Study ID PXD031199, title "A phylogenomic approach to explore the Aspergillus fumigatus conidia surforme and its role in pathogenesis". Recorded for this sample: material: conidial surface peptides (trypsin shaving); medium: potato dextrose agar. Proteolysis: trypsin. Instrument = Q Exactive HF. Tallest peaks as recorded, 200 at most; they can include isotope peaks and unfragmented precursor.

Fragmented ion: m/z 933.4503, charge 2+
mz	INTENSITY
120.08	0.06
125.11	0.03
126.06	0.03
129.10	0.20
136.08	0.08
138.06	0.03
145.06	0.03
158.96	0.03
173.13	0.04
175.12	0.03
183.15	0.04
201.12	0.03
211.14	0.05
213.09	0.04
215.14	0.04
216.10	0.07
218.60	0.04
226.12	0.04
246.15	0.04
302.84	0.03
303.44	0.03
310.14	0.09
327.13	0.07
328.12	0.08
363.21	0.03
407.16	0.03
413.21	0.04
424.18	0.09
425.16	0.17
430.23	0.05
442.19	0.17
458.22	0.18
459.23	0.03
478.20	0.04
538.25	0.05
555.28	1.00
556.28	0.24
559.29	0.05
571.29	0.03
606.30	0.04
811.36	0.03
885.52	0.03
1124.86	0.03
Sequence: SGALTFEKSTMASPPDNL
Est. probability: 60%
Competing matches: something unlisted (confidence 40%)
Assigned peaks: Imm-F at 120.08, b2+ at 145.06, internal PD at 213.09, internal LT at 215.14, b3+ at 216.10, y2+ at 246.15, internal PPD at 310.14, internal PDN at 327.13, internal PPDN at 424.18, b5+ at 430.23, y4+ at 458.22, y4+ 13C at 459.23, y5-NH3+ at 538.25, y5+ at 555.28, y5+ 13C at 556.28, b6-H2O+ at 559.29